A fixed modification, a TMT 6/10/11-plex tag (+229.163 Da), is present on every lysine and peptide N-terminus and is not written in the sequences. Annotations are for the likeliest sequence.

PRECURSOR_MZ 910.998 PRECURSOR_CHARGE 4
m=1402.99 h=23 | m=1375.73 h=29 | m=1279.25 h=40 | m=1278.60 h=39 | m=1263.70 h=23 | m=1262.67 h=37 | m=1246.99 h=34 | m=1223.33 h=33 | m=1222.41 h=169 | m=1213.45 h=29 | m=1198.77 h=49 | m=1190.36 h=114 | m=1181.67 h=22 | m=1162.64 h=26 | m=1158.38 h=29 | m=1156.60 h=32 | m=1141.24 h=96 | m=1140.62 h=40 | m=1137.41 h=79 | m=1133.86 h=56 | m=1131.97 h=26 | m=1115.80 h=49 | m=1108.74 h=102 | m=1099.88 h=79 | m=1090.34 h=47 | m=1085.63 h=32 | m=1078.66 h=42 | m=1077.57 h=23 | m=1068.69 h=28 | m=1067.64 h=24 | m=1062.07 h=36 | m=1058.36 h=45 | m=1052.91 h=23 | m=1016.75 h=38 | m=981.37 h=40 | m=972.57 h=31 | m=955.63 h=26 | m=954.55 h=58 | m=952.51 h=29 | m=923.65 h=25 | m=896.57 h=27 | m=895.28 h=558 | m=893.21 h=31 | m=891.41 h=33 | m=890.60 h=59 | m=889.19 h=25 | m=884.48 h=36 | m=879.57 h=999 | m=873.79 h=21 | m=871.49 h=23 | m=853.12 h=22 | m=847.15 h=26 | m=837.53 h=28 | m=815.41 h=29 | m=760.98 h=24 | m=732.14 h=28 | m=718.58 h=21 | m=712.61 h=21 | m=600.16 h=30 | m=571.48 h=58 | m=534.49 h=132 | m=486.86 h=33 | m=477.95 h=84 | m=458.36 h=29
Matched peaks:
837.53: y7
952.51: y8
1262.67: y10
1375.73: y11
923.65: y13++
1016.75: y15++
1090.34: y16++
1140.62: y17++
1222.41: y18++
571.48: b3
871.49: b6
1085.63: b8
1198.77: b9
1133.86: b16++
1190.36: b17++
1402.99: b20++
477.95: b7-H2O++
534.49: b8-H2O++
Hits:
#1 DLITQATLLYTM[+15.9949]ADKIIM[+15.9949]YDQNHLLGR: 0.99
Elemental formula: C156[13C]8H268N38[15N]2O48S2 | Share of listed intensity explained: 24% | Cleavages seen: 12 of 26 | Protein's organism: Homo sapiens | Precursor neutral mass: 3639.963 Da

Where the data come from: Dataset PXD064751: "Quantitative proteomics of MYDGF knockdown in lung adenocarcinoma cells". Origin (species): Homo sapiens. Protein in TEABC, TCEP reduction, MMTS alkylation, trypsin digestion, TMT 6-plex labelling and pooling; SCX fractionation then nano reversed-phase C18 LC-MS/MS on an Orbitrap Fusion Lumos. Cleavage enzyme: trypsin. MS/MS on Orbitrap Fusion Lumos, fragmentation by CID. Low-resolution MS/MS; allow 0.5 m/z on fragment masses.